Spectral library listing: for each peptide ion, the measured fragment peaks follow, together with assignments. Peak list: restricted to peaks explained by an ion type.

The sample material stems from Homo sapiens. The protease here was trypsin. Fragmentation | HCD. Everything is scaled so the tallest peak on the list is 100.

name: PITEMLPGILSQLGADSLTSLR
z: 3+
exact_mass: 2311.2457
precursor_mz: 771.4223
MZ: [155.081, 171.113, 175.119, 183.113, 183.149, 201.123, 211.144, 216.098, 268.165, 288.203, 294.181, 311.171, 312.191, 329.182, 362.138, 375.234, 381.249, 441.235, 475.222, 476.283, 572.273, 589.370, 596.341, 657.364, 667.347, 676.399, 685.356, 791.426, 839.433, 862.462, 901.472, 919.484, 924.527, 952.517, 1032.568, 1065.601, 1143.605, 1160.630, 1247.659]
int: [5, 5, 14, 4, 12, 6, 7, 13, 9, 3, 4, 4, 6, 6, 6, 9, 6, 12, 4, 13, 22, 6, 9, 7, 7, 27, 41, 21, 23, 15, 5, 100, 4, 27, 26, 5, 4, 5, 9]
ion: ["internal PG", "internal GI", "y1", "internal LS-H2O", "a2", "internal LS", "b2", "internal SQ", "internal LPG", "y2", "b3-H2O", "internal LSQ-H2O", "b3", "internal LSQ", "internal TEM", "y3", "internal LPGI", "b4", "internal ITEM", "y4", "b5", "y5", "internal PGILSQ", "a6", "b6-H2O", "y6", "b6", "y7", "b8", "y8", "y9-H2O", "y9", "a9", "b9", "y10", "b10", "y11-NH3", "y11", "y12"]
Assignment confidence: almost certain

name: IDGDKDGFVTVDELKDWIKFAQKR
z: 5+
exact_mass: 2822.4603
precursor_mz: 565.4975
MZ: [201.123, 229.118, 244.129, 245.077, 303.214, 316.151, 320.121, 325.190, 358.159, 389.237, 431.269, 502.309, 538.818, 543.287, 559.637, 592.661, 596.333, 626.342, 649.375, 660.376, 716.922, 717.422, 772.435, 777.470, 781.444, 820.376, 830.449, 838.960, 848.374, 888.489, 888.989, 890.552, 939.012, 939.515, 1076.636, 1191.648]
int: [51, 18, 7, 11, 7, 9, 8, 19, 6, 7, 20, 33, 8, 7, 10, 9, 12, 9, 100, 30, 22, 37, 7, 60, 22, 9, 8, 88, 6, 31, 44, 25, 30, 52, 22, 35]
ion: ["a2", "b2", "internal DK", "internal DE", "y2", "internal TVD", "internal DGF", "y5++", "internal DEL", "y6++", "y3", "y4", "y8++", "internal LKDW", "y13+++", "y14+++", "y9++", "y15+++", "y5", "y10++", "y11++", "y11++ iso1", "y12-H2O++", "y6", "y12++", "a8", "y13-NH3++", "y13++", "b8", "y14++", "y14++ iso1", "y7", "y15++", "y15++ iso1", "y8", "y9"]
Assignment confidence: almost certain

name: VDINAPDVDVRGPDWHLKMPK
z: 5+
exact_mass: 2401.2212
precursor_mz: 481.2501
MZ: [187.107, 215.102, 226.154, 244.165, 328.189, 343.161, 375.204, 377.225, 427.180, 442.230, 461.753, 470.266, 488.602, 503.299, 513.265, 598.309, 598.642, 616.382, 630.657, 732.401, 753.439, 789.909, 839.448, 839.947, 896.958]
int: [45, 43, 39, 100, 20, 23, 24, 18, 25, 33, 10, 38, 29, 17, 19, 10, 14, 33, 16, 14, 11, 14, 10, 11, 15]
ion: ["a2", "b2", "y2-H2O", "y2", "b3", "internal DIN", "y3", "y6++", "internal PDVD", "b4", "y7-NH3++", "y7++", "y12+++", "y4", "b5", "y15+++", "y15+++ iso1", "y5", "y16+++", "y12++", "y6", "y13++", "y14++", "y14++ iso1", "y15++"]
Assignment confidence: almost certain

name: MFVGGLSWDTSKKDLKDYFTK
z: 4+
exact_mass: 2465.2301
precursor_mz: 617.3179
MZ: [173.128, 201.123, 214.119, 216.133, 219.149, 228.134, 247.144, 248.160, 251.121, 258.144, 274.117, 279.116, 315.165, 395.228, 558.292, 673.316, 737.400, 737.900, 785.895, 794.913, 801.418, 887.954, 914.486, 922.966, 931.465, 1029.521, 1036.031, 1036.522, 1045.036, 1157.602]
int: [12, 15, 16, 4, 30, 10, 4, 12, 100, 4, 4, 36, 9, 5, 12, 18, 11, 12, 4, 25, 9, 19, 12, 5, 35, 7, 4, 9, 35, 5]
ion: ["internal LS-CO", "internal LS", "internal VGG", "internal SK", "internal FV-CO", "internal GGL", "internal FV", "y2", "a2", "internal GLS", "internal SW", "b2", "internal GGLS", "y3", "y4", "y5", "y12++", "y12++ iso1", "y13-H2O++", "y13++", "y6", "y14++", "y7", "y15-NH3++", "y15++", "y8", "y18-H2O++", "b18++", "y18++", "y9"]
Assignment confidence: highly likely